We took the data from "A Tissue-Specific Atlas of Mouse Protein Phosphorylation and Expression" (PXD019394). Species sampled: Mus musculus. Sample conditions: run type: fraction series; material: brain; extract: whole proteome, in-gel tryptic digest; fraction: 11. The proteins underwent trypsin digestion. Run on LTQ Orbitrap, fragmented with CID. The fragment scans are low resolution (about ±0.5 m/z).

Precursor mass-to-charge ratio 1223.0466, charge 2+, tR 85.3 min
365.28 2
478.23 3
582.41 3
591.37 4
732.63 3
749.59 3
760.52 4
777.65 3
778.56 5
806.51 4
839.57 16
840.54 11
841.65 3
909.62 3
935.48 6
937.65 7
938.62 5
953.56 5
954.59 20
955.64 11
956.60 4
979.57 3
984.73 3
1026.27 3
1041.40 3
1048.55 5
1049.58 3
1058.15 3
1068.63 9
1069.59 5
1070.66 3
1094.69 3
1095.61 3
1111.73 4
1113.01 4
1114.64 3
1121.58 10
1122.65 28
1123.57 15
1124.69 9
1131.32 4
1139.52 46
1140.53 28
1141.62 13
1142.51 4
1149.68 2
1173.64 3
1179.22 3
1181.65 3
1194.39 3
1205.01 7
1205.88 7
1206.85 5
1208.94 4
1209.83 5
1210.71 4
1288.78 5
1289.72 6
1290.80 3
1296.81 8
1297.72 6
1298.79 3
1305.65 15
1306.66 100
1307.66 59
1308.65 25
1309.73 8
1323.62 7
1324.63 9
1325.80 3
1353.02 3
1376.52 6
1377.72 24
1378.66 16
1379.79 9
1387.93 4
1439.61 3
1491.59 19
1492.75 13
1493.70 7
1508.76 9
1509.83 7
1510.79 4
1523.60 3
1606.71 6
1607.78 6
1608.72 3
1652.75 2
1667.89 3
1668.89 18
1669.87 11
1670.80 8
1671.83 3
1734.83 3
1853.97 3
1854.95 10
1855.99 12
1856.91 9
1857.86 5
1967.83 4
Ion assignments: 582.41 [y4]; 839.57 [y7]; 954.59 [y8]; 1122.65 [y10]; 1306.66 [y12]; 1377.72 [y13]; 1508.76 [y14]; 1668.89 [y15]; 1854.95 [y16]; 984.73 [y17^2+]; 1114.64 [y19^2+]; 365.28 [b3]; 478.23 [b4]; 591.37 [b5]; 1068.63 [b8]; 1139.52 [b9]; 1323.62 [b11]; 1606.71 [b14]; 1734.83 [b16]; 1288.78 [y12-H2O]; 1289.72 [y12-NH3]; 1121.58 [b9-H2O]; 1305.65 [b11-H2O]; 749.59 [a6]; 909.62 [a7]; 840.54 [y7 isotope]; 955.64 [y8 isotope]; 1069.59 [b8 isotope]; 1123.57 [y10 isotope]; 1140.53 [b9 isotope]; 1290.80 [y12-NH3 isotope]; 1307.66 [y12 isotope]; 1378.66 [y13 isotope]; 1509.83 [y14 isotope]; 1607.78 [b14 isotope]; 1669.87 [y15 isotope]; 1855.99 [y16 isotope]
Leading candidate: C[+57.0215]GFLLWC[+57.0215]MAPSPAN[+0.9840]GAEMLYR
Confidence: very likely
Mods: carbamidomethylation on C1, carbamidomethylation on C7 and deamidation on N14
Molecular formula: C108H161N27O30S4
Theoretical neutral mass: 2444.0786 Da
Mass error: +0.0 ppm
Intensity explained: 62%
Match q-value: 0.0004
Protein match: Receptor expression-enhancing protein 5 (Reep5, Q60870)
Position in protein: 114-134
Taxon: Mus musculus
Neutral mass: 2444.079 Da
Residues whose order the peaks leave open: C1-G2, P10-S11, P12-A13, G15-A16, M18-R21